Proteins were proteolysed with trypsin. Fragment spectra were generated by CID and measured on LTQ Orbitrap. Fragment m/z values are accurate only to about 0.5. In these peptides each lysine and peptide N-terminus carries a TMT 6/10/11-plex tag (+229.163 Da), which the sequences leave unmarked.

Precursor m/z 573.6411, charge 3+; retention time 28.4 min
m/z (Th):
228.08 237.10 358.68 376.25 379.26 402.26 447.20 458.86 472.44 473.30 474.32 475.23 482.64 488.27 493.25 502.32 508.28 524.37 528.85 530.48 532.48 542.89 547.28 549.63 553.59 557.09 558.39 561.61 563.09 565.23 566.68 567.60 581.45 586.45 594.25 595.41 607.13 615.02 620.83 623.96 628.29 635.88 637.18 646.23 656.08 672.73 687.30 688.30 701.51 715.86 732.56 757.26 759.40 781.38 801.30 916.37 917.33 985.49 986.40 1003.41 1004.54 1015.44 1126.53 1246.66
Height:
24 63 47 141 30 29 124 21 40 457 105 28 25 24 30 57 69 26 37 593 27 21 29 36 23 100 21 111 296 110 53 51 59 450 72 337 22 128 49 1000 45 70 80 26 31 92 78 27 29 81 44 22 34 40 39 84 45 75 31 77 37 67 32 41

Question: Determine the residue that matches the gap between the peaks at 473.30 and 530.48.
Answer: Gap: 57.18 | Match: glycine (G) | Residue mass: 57.02

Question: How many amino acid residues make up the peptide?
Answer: 11 residues.

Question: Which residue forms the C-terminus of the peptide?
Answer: Lysine, written K.

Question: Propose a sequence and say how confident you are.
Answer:
1. EQNSLDSWGPK, probability 99%

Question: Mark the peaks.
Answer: [(376.25, "y1"), (402.26, "y5^2"), (458.86, "b6^2"), (473.30, "y2"), (474.32, "y2 iso1"), (502.32, "b7^2"), (530.48, "y3"), (586.45, "b8-H2O^2"), (595.41, "b8^2"), (615.02, "b9-H2O^2"), (623.96, "b9^2"), (672.73, "b10^2"), (801.30, "b5"), (916.37, "b6"), (917.33, "b6 iso1"), (985.49, "b7-H2O"), (986.40, "b7-H2O iso1"), (1003.41, "b7"), (1004.54, "b7 iso1"), (1246.66, "b9")]

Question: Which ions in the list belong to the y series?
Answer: y1, y2, y3 and y5.

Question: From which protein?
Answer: Integrin alpha-IIb (ITGA2B, P08514), residues 800 to 810.